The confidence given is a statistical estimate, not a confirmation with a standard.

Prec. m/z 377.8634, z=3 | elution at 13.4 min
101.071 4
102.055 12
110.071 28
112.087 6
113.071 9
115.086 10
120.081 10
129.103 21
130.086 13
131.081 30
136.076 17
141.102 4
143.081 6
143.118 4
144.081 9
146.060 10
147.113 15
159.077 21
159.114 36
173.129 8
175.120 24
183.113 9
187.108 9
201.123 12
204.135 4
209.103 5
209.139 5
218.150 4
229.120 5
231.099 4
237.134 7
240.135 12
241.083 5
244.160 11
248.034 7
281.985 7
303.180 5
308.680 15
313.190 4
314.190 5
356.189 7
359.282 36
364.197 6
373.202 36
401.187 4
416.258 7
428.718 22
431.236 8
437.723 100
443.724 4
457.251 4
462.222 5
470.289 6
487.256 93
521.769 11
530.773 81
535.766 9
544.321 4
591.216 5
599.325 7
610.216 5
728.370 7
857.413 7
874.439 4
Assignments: 102.06 (immonium E), 112.09 (immonium R-NH3), 131.08 (a2), 159.08 (b2), 159.11 (internal SV-CO), 175.12 (y1), 187.11 (internal SV), 201.12 (internal VE-CO), 229.12 (internal VE), 240.14 (b3-H2O), 244.16 (y4++), 308.68 (y5++), 314.19 (y2-NH3), 364.20 (y6-H2O++), 373.20 (y6++), 428.72 (y7-H2O++), 437.72 (y7++), 470.29 (y4-NH3), 487.26 (y8++), 521.77 (y9-H2O++), 530.77 (y9++), 599.33 (y5-NH3), 728.37 (y6-NH3), 857.41 (y7-NH3), 874.44 (y7)
Rank 1: ASVEEEGVRR
ID confidence: 99%
PTMs: none
Formula: C45H78N16O18
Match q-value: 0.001
Neutral mass: 1130.568 Da
Termini: one end was not made by the enzyme

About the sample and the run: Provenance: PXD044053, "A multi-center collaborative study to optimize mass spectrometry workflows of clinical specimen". The sample derives from Homo sapiens. The digestion used trypsin. The fragmentation method was HCD.